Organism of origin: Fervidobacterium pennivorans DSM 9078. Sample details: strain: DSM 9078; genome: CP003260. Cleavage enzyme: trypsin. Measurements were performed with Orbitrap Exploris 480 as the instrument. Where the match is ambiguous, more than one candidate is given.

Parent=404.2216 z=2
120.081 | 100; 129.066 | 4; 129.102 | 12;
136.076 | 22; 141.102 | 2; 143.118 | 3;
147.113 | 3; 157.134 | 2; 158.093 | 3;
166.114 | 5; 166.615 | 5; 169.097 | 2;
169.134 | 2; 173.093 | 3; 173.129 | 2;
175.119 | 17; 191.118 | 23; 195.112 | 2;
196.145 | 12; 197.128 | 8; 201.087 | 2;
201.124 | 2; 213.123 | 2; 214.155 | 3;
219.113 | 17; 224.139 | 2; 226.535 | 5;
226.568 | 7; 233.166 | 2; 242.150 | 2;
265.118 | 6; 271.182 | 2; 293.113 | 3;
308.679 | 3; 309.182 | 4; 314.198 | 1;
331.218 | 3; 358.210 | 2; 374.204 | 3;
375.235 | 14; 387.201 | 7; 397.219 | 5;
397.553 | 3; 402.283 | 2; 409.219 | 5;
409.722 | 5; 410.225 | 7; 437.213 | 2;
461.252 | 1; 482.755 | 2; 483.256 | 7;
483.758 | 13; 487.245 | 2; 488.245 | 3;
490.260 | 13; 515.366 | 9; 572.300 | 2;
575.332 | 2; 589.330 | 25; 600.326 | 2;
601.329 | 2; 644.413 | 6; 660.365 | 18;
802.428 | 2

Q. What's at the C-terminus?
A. Arginine, symbol R.

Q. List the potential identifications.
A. FAVDSIR (confidence 98%)

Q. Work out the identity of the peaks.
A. 120.081 -> F immonium; 158.093 -> y1-17; 173.129 -> internal-SI-28; 175.119 -> y1; 191.118 -> a2; 201.124 -> internal-SI; 219.113 -> b2; 358.210 -> y3-17; 375.235 -> y3; 490.260 -> y4; 572.300 -> y5-17; 589.330 -> y5; 660.365 -> y6

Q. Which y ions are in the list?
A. y1, y3, y4, y5 and y6.

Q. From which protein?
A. Fe-S oxidoreductase (Ferpe_0414, H9UAL1), residues 355 to 361.

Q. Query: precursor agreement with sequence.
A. The calculated value is m/z 404.2216, and the resulting error is 0.0 ppm.

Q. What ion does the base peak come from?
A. Assignment for m/z 120.081: F immonium, i.e. the immonium ion of phenylalanine.